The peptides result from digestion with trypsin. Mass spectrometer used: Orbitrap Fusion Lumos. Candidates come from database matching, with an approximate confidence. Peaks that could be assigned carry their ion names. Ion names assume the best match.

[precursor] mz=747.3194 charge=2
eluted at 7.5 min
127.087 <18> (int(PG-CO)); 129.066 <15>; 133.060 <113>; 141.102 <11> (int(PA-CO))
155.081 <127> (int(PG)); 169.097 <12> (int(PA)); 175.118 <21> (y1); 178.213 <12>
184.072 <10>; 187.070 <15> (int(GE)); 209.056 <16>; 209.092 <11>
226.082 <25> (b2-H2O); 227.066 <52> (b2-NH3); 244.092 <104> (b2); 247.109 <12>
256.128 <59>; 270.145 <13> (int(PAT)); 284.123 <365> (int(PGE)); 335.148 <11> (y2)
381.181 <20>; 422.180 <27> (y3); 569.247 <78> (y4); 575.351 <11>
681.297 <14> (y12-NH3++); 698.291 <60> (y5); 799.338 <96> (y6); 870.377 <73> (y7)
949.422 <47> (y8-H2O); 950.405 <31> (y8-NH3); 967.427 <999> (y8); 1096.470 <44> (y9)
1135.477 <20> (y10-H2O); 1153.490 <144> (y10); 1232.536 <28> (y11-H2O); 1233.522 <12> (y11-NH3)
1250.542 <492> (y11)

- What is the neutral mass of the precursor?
  The calculation (m/z − 1.00728) × 2 returns 1492.624 Da.

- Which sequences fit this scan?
  1) DQPGEPATEFSC[Carbamidomethyl]R | confident, 99%

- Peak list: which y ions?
  y1, y2, y3, y4, y5, y6, y7, y8, y9, y10 and y11.

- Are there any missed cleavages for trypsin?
  Count: 0.

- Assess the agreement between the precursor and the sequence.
  From the calculated m/z, 747.3199, an error of -0.7 ppm follows.